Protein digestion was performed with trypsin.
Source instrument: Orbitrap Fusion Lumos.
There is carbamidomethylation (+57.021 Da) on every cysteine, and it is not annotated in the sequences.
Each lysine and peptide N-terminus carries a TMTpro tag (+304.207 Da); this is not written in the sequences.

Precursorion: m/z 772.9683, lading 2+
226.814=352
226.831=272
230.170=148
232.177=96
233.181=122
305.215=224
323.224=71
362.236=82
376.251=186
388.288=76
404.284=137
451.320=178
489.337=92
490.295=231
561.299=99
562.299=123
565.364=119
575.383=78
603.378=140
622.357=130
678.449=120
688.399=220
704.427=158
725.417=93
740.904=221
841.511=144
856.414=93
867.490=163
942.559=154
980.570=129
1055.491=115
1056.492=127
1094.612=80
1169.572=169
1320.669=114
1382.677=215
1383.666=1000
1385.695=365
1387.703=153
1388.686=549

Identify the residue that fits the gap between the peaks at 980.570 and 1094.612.
Taking the difference yields 114.042, in agreement with asparagine (N), residue mass 114.043.

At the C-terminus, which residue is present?
K, that is, lysine.

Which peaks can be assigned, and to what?
490.295: b2
305.215: whole tag
451.320: y1
867.490: b5
704.427: b4
942.559: y5
841.511: y4
603.378: b3
980.570: b6
678.449: y3
565.364: y2
362.236: b1
1094.612: b7
575.383: a3

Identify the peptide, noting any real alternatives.
#1 GQITYLNK (0.99)

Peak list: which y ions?
y1, y2, y3, y4 and y5.